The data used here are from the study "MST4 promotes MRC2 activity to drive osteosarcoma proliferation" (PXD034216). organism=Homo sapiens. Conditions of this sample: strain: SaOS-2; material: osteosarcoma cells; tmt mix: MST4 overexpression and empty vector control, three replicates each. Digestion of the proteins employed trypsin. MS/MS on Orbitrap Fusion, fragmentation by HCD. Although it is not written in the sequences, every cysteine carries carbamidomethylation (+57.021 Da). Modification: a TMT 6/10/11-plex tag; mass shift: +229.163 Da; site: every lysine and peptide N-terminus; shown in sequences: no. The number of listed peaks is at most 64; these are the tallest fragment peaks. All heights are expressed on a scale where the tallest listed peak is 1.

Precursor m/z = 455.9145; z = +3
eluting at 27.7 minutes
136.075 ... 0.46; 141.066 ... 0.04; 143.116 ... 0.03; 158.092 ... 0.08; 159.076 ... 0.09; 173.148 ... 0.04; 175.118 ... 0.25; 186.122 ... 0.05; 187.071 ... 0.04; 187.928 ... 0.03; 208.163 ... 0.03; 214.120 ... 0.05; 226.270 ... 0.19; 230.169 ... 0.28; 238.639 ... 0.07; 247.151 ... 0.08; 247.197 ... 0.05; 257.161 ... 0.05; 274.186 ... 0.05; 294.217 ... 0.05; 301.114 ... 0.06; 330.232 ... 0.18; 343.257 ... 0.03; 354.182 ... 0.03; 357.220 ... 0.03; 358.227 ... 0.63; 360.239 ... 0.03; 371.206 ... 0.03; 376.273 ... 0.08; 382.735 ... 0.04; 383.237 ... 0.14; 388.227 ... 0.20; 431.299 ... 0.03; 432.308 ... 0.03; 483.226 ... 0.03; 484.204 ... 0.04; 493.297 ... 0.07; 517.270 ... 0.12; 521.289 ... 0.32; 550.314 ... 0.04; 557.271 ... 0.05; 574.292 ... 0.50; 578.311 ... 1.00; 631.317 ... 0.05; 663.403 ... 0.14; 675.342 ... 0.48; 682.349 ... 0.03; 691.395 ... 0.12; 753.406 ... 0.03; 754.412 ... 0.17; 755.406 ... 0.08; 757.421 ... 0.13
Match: QYGITGENVR (confidence 99%)
Modified residues: only the fixed ones | Calculated mass: 1364.7251 Da | Share of listed intensity explained: 75% | Bonds covered: 9 of 9 | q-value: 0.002 | Source protein: CDK5 regulatory subunit-associated protein 3 (CDK5RAP3, Q96JB5) | Organism: Homo sapiens | Observed mass: 1364.722 Da
Peaks accounted for: 578.311 (b3); 358.227 (b1); 574.292 (y5); 675.342 (y6); 136.075 (immonium Y); 521.289 (b2); 230.169 (cleaved tag); 175.118 (y1); 388.227 (y3); 330.232 (a1); 663.403 (a4); 517.270 (y4); 691.395 (b4); 159.076 (int(TG)); 158.092 (y1-NH3); 493.297 (a2); 301.114 (int(GEN)); 274.186 (y2); 257.161 (y2-NH3); 550.314 (a3); 187.071 (int(GE)); 141.066 (int(TG-H2O)); 371.206 (y3-NH3)